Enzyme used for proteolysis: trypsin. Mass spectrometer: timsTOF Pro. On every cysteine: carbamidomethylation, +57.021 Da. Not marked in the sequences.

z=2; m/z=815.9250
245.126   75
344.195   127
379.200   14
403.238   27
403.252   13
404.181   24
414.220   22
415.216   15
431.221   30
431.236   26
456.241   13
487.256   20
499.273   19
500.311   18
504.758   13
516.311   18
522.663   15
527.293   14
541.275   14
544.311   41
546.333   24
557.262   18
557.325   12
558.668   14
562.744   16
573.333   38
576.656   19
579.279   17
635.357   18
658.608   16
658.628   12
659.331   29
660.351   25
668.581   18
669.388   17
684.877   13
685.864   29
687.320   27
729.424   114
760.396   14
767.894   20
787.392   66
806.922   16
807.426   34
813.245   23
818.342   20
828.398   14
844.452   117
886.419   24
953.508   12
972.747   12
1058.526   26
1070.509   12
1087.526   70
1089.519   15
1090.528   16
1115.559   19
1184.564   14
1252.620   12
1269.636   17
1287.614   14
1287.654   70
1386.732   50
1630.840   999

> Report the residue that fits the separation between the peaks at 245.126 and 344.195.
The gap amounts to 99.069; the matching residue is valine (V) at residue mass 99.068.

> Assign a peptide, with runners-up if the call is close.
PFVSLDQDGVGDLIR
Confidence: almost certain, 99%

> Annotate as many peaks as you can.
516.311 is y(4); 573.333 is y(5); 729.424 is y(7); 844.452 is y(8); 1087.526 is y(10); 1287.654 is y(12); 1386.732 is y(13); 245.126 is b(2); 344.195 is b(3); 431.236 is b(4); 544.311 is b(5); 659.331 is b(6); 787.392 is b(7); 1058.526 is b(10); 1115.559 is b(11); 414.220 is y(8)-17^2; 1070.509 is y(10)-17; 1269.636 is y(12)-18; 806.922 is prec-18^2; 807.426 is prec-17^2; 1630.840 is prec; 415.216 is internal VSLD

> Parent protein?
Pyruvate, phosphate dikinase (CCNA_01538, A0A0H3C7L8), residues 819 to 833.

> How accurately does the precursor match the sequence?
That is an error of -0.5 ppm, since the calculated m/z is 815.9254.

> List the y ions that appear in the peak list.
y4, y5, y7, y8, y10, y12 and y13.

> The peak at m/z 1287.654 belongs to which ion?
The peak at m/z 1287.654 is the ion y(12), which here means the last 12 residues (SLDQDGVGDLIR), charge 1+.